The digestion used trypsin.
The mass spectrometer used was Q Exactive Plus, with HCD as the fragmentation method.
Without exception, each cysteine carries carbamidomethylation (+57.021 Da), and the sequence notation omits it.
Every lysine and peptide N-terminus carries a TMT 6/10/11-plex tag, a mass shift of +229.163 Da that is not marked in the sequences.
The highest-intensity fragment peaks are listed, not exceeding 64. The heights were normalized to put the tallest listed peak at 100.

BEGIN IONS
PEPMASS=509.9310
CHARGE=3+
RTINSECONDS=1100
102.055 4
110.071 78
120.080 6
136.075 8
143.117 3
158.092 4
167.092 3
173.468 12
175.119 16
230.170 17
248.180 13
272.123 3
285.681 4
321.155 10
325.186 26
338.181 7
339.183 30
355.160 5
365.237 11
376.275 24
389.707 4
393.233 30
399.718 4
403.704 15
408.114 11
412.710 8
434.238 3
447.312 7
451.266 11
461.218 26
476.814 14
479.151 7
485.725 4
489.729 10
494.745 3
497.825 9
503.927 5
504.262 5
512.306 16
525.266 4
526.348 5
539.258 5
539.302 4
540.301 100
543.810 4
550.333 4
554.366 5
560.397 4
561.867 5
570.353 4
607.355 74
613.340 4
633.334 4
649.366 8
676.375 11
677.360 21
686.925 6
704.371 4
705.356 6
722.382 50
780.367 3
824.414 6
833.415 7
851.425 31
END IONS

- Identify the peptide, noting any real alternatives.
    YFHEN[+0.9840]GVIYR: 0.99

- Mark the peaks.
  immonium E 102.055
immonium H 110.071
immonium F 120.080
immonium Y 136.075
y1-NH3 158.092
y1 175.119
tag ion 230.170
internal N[+0.9840]GV 272.123
y2-NH3 321.155
y2 338.181
b3(2+) 339.183
a1 365.237
b1 393.233
b4(2+) 403.704
y3-NH3 434.238
y3 451.266
b5(2+) 461.218
b6(2+) 489.729
y8(2+) 494.745
precursor-H2O(3+) 503.927
precursor-H2O(3+) 13C 504.262
a2 512.306
b7(2+) 539.258
b2 540.301
y4 550.333
y5 607.355
a3 649.366
b3 677.360
y6-NH3 705.356
y6 722.382
y7-H2O 833.415
y7 851.425